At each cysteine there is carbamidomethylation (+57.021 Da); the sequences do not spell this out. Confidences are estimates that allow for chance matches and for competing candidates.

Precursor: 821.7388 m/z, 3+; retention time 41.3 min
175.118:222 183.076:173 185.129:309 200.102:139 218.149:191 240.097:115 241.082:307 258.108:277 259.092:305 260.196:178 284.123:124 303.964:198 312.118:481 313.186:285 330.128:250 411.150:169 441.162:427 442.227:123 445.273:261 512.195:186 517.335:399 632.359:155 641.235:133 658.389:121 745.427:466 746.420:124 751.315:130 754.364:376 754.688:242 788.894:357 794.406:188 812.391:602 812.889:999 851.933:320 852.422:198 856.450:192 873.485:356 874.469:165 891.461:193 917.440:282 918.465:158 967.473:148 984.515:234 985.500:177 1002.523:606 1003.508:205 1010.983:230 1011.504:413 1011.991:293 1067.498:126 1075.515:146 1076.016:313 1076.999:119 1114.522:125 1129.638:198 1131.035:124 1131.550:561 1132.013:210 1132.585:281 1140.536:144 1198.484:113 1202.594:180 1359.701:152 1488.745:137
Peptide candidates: {"LAQESTMDVEN(deam)DKQQLDEKLK": "fair", "LAQESTMDVENDKQQ(deam)LDEKLK": "speculative", "LAQESTMDVENDKQ(deam)QLDEKLK": "speculative"}
Same sequence; the site is what is uncertain.
From protein: Myosin-1 (Myh1, Q5SX40) | Position in protein: 1068-1088 | Organism: Mus musculus
Assignments, assuming the first:
260.196  y2
517.335  y4
632.359  y5
1129.638  y9
1359.701  y11
1488.745  y12
794.406  y13 2+
851.933  y14 2+
917.440  y15 2+
1011.504  y17 2+
1076.016  y18 2+
185.129  b2
313.186  b3
442.227  b4
1067.498  y18-NH3 2+
1131.035  y19-H2O 2+

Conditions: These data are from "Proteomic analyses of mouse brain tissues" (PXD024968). Species sampled: Mus musculus. Protease for the digest: trypsin. Acquisition: HCD on Q Exactive HF.